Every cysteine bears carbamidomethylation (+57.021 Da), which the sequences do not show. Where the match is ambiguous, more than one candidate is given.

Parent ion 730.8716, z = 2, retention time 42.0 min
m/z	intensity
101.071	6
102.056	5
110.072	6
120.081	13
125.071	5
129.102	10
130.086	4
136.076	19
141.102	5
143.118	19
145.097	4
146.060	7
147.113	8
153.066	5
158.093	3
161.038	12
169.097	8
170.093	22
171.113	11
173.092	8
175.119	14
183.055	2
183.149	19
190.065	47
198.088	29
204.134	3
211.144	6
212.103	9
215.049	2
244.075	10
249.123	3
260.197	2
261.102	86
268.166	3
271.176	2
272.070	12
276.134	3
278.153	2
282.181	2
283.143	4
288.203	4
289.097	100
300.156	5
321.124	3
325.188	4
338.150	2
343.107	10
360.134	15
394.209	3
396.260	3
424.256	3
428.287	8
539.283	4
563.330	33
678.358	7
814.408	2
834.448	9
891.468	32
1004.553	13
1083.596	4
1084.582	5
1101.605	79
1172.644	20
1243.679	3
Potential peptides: not identified

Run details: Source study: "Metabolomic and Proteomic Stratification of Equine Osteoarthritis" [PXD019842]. The sample originates from Equus caballus. The sample: material: synovial fluid; extract: native (no depletion). Proteins were cut into peptides with trypsin. Instrument: Q Exactive.